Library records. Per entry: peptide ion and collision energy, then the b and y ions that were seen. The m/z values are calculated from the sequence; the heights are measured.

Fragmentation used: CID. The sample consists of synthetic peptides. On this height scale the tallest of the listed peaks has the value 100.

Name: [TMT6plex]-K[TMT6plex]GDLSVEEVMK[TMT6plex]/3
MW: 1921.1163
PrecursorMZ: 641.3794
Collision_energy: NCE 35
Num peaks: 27
294.218 1 b1^2+
322.728 1 b2^2+
376.276 36 y1
380.242 95 b3^2+
432.739 2 y5^2+
436.784 10 b4^2+
480.300 40 b5^2+
482.273 1 y6^2+
507.316 66 y2
529.834 41 b6^2+
582.331 2 y8^2+
587.428 5 b1
594.355 55 b7^2+
606.385 46 y3
658.877 100 b8^2+
708.411 71 b9^2+
735.427 26 y4
759.477 8 b3
773.931 13 b10^2+
864.470 24 y5
872.561 4 b4
959.593 4 b5
963.538 7 y6
1050.570 5 y7
1058.661 3 b6
1163.654 16 y8
1187.704 2 b7

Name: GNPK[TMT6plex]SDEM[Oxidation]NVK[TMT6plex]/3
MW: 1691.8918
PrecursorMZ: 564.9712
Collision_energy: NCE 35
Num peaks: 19
368.715 13 y4^2+
376.276 100 y1
433.236 9 y5^2+
475.344 20 y2
479.246 9 b7^2+
490.750 2 y6^2+
534.266 13 y7^2+
552.763 20 b8^2+
589.387 22 y3
609.785 13 b9^2+
626.382 9 b4
659.319 37 b10^2+
713.414 7 b5
736.422 7 y4
761.421 15 y9^2+
828.441 15 b6
865.465 4 y5
957.484 4 b7
1067.524 2 y7

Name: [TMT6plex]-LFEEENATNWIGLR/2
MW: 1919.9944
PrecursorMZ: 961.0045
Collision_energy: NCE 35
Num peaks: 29
288.203 2 y2
343.254 66 b1
345.224 17 y3
458.309 16 y4
490.323 62 b2
522.783 2 y9^2+
587.304 1 y10^2+
619.365 85 b3
644.388 28 y5
716.347 2 y12^2+
748.408 76 b4
758.431 28 y6
789.881 5 y13^2+
859.478 48 y7
877.450 87 b5
930.516 63 y8
991.493 35 b6
1044.558 87 y9
1062.531 52 b7
1163.578 28 b8
1173.601 67 y10
1277.621 55 b9
1302.644 84 y11
1431.686 55 y12
1463.700 28 b10
1576.785 25 b11
1578.755 100 y13
1633.806 8 b12
1746.890 30 b13

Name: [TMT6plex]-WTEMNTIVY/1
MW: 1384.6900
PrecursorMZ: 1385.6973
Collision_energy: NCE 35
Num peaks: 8
416.250 2 b1
517.297 3 b2
646.340 12 b3
777.380 11 b4
891.423 20 b5
992.471 45 b6
1105.555 78 b7
1204.623 100 b8

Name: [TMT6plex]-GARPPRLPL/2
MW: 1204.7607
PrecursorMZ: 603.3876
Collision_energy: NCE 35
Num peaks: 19
229.155 16 y2
287.192 4 b1
342.239 6 y3
346.726 1 y6^2+
354.721 2 b5^2+
358.229 6 b2
424.777 44 y7^2+
432.772 69 b6^2+
460.295 6 y8^2+
489.314 32 b7^2+
498.340 28 y4
514.330 52 b3
537.840 52 b8^2+
692.445 100 y6
708.435 5 b5
848.547 4 y7
864.537 5 b6
919.584 3 y8
977.621 2 b7

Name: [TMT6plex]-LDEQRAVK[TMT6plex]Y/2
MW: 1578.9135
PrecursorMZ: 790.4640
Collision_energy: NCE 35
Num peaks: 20
343.254 6 b1
458.281 45 b2
471.764 2 b6^2+
497.306 32 y6^2+
521.298 2 b7^2+
539.339 19 y2
561.827 80 y7^2+
587.324 24 b3
619.341 12 y8^2+
638.407 10 y3
699.927 99 b8^2+
709.445 100 y4
715.382 4 b4
865.546 4 y5
871.484 9 b5
942.521 4 b6
993.604 29 y6
1041.589 14 b7
1122.647 33 y7
1237.674 8 y8

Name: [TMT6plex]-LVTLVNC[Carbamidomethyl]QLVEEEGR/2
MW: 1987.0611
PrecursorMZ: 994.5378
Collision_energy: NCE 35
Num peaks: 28
343.254 40 b1
361.183 10 y3
416.214 2 y7^2+
442.323 43 b2
490.226 17 y4
543.370 45 b3
619.268 21 y5
656.454 61 b4
718.337 19 y6
755.523 66 b5
773.880 1 y13^2+
831.421 12 y7
869.566 27 b6
959.479 12 y8
1029.596 8 b7
1119.510 24 y9
1157.655 19 b8
1233.553 99 y10
1270.739 22 b9
1332.621 81 y11
1369.807 34 b10
1445.705 41 y12
1498.850 24 b11
1546.753 100 y13
1627.893 17 b12
1645.821 61 y14
1756.935 14 b13
1813.957 9 b14

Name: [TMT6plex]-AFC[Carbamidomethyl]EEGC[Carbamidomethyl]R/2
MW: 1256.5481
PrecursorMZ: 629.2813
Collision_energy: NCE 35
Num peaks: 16
261.110 3 y4^2+
301.207 29 b1
325.632 2 y5^2+
335.150 3 y2
392.171 62 y3
448.276 24 b2
479.181 1 y7^2+
521.214 63 y4
608.306 70 b3
650.256 11 y5
737.349 79 b4
810.287 24 y6
866.392 100 b5
923.413 27 b6
957.355 36 y7
1083.444 26 b7

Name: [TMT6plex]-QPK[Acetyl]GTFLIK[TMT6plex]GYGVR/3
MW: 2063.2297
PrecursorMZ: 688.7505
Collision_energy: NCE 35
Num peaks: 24
247.640 2 y4^2+
331.209 2 y3
358.229 20 b1
494.272 2 y4
511.321 2 y7^2+
551.294 5 y5
567.863 2 y8^2+
625.387 2 b3
641.398 3 y9^2+
720.432 4 y11^2+
757.479 12 b9^2+
783.456 2 b5
785.990 3 b10^2+
805.485 2 y12^2+
854.011 100 y13^2+
867.521 6 b11^2+
896.032 7 b12^2+
908.552 4 y6
930.525 3 b6
945.566 17 b13^2+
1021.636 2 y7
1043.609 2 b7
1134.720 1 y8
1156.693 2 b8

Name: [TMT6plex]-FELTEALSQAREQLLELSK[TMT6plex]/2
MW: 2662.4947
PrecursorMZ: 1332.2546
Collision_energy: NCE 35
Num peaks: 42
463.308 21 y2
506.281 21 b2
576.392 50 y3
619.365 36 b3
705.434 57 y4
720.413 21 b4
738.406 21 b11^2+
815.970 21 y12^2+
818.518 29 y5
849.456 43 b5
866.957 21 b13^2+
872.512 29 y13^2+
908.031 29 y14^2+
920.493 50 b6
923.499 21 b14^2+
931.603 36 y6
972.552 14 y15^2+
980.041 21 b15^2+
1023.076 14 y16^2+
1033.577 71 b7
1044.562 57 b16^2+
1059.661 79 y7
1079.618 100 y17^2+
1101.104 64 b17^2+
1120.609 36 b8
1144.139 79 y18^2+
1144.620 36 b18^2+
1188.704 57 y8
1248.667 29 b9
1319.704 14 b10
1344.805 43 y9
1415.842 43 y10
1475.806 29 b11
1543.901 21 y11
1604.848 57 b12
1630.932 71 y12
1732.907 21 b13
1744.017 21 y13
1815.054 36 y14
1845.991 43 b14
1944.096 14 y15
1959.075 50 b15

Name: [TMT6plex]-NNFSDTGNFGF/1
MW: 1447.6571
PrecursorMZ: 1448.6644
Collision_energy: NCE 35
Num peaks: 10
458.256 6 b2
605.324 13 b3
692.357 11 b4
807.383 100 b5
908.431 19 b6
965.453 13 b7
1079.495 53 b8
1105.458 2 y10
1226.564 61 b9
1283.585 39 b10

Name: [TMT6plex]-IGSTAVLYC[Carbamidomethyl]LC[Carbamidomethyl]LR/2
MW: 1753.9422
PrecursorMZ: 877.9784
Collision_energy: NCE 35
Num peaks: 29
288.203 1 y2
343.254 23 b1
400.276 11 b2
442.710 2 y6^2+
448.234 5 y3
487.308 15 b3
499.252 1 y7^2+
548.786 4 y8^2+
561.318 11 y4
584.304 1 y9^2+
588.355 18 b4
659.393 46 b5
678.344 3 y11^2+
706.855 6 y12^2+
721.348 26 y5
758.461 100 b6
871.545 1 b7
884.412 20 y6
997.496 47 y7
1034.608 26 b8
1096.564 34 y8
1167.601 23 y9
1194.639 13 b9
1268.649 19 y10
1307.723 11 b10
1355.681 14 y11
1412.703 67 y12
1467.754 9 b11
1580.838 8 b12

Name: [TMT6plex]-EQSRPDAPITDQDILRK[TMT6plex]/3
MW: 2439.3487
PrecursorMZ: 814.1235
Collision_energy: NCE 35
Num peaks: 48
359.213 5 b1
365.706 3 b4^2+
376.276 21 y1
379.776 39 y4^2+
414.232 2 b5^2+
437.290 3 y5^2+
471.746 52 b6^2+
487.271 4 b2
501.319 94 y6^2+
507.264 5 b7^2+
532.377 1 y2
555.791 4 b8^2+
558.832 3 y7^2+
574.303 3 b3
609.356 4 y8^2+
612.333 4 b9^2+
645.461 4 y3
662.857 2 b10^2+
665.898 5 y9^2+
714.425 14 y10^2+
720.370 40 b11^2+
730.405 12 b4
749.943 100 y11^2+
758.545 15 y4
784.399 7 b12^2+
807.457 8 y12^2+
827.457 3 b5
841.913 21 b13^2+
855.983 23 y13^2+
873.572 3 y5
898.455 5 b14^2+
934.034 1 y14^2+
942.484 82 b6
954.997 5 b15^2+
977.550 2 y15^2+
1001.630 12 y6
1013.521 6 b7
1033.047 14 b16^2+
1041.579 8 y16^2+
1110.574 2 b8
1116.657 2 y7
1217.705 3 y8
1223.658 2 b9
1324.706 2 b10
1427.842 2 y10
1439.733 38 b11
1498.879 9 y11
1682.818 12 b13